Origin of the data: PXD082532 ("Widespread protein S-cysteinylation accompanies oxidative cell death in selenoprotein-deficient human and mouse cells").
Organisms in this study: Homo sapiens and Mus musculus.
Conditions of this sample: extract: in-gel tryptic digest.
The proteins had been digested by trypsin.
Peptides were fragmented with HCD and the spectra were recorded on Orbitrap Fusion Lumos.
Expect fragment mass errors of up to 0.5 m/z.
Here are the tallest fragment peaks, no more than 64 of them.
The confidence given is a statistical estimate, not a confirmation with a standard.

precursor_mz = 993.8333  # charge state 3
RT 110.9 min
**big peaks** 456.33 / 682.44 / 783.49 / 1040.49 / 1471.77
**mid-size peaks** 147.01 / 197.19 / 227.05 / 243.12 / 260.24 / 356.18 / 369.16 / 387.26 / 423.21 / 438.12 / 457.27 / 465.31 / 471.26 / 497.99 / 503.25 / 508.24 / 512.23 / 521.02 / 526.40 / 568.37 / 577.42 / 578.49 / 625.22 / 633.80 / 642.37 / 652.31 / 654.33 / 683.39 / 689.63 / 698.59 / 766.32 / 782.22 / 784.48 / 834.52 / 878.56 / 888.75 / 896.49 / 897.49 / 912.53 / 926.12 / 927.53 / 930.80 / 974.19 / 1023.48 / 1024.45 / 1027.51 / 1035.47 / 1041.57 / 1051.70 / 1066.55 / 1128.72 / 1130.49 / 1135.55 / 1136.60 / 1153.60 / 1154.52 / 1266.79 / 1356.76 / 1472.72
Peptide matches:
1) QHFIQEEQILEIDC[Nethylmaleimide]TMLTPEPVLK (confident)
Modifications: N-ethylmaleimide on C14
Calculated mass: 2978.4769 Da
Backbone bonds with an ion: 17 of 23
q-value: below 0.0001
Residues the ladder does not order: Q1-I4, P19-E20, P21-V22
Assignments:
mz,ion
682.44,y_6
456.33,y_4
783.49,y_7
1040.49,b_8
1471.77,y_12
896.49,y_8
1023.48,b_8-17
1153.60,b_9
784.48,y_7 M+1
577.42,b_9(2+)
683.39,y_6 M+1
698.59,b_11(2+)
912.53,b_7
1027.51,y_9
1266.79,b_10
1128.72,y_10
521.02,b_8(2+)
1472.72,y_12 M+1
1041.57,b_8 M+1
1356.76,y_11
654.33,b_5
568.37,y_5-17
457.27,y_4 M+1
1024.45,b_8-17 M+1
1136.60,b_9-17
147.01,y_1
508.24,b_4-18
1154.52,b_9 M+1
260.24,y_2
878.56,y_8-18
633.80,b_10(2+)
1135.55,b_9-18
526.40,b_4